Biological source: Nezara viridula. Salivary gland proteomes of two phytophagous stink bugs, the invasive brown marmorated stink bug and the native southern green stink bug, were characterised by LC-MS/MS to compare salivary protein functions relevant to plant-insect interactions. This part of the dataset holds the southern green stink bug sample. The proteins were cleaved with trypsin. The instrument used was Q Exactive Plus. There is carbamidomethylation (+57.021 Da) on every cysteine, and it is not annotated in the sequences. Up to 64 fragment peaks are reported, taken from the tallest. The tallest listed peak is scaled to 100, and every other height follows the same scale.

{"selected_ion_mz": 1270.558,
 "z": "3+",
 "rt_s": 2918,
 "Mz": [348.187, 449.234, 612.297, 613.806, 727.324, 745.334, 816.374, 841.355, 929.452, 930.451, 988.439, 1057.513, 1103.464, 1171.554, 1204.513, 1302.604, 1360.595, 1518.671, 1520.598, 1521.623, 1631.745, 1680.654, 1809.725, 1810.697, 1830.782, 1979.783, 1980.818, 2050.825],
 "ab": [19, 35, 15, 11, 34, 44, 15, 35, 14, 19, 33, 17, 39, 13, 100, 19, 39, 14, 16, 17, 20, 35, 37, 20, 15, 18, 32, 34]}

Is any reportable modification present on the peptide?
No modification to report.

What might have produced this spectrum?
{"AISDDKDAIQNMSEIQAGLECCGVTDFNDYTSNK": 0.99}

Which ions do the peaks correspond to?
| m/z | ion |
|---|---|
| 348.187 | y3 |
| 449.234 | y4 |
| 612.297 | y5 |
| 727.324 | y6 |
| 745.334 | b7 |
| 816.374 | b8 |
| 841.355 | y7 |
| 929.452 | b9 |
| 988.439 | y8 |
| 1057.513 | b10 |
| 1103.464 | y9 |
| 1171.554 | b11 |
| 1204.513 | y10 |
| 1302.604 | b12 |
| 1360.595 | y12 |
| 1518.671 | b14 |
| 1631.745 | b15 |
| 1680.654 | y14 |
| 1809.725 | y15 |
| 1979.783 | y17 |
| 2050.825 | y18 |

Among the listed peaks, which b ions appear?
b7, b8, b9, b10, b11, b12, b14 and b15.

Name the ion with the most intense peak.
The ion at m/z 1204.513 is y10, corresponding to the last 10 residues (TDFNDYTSNK), charge 1+.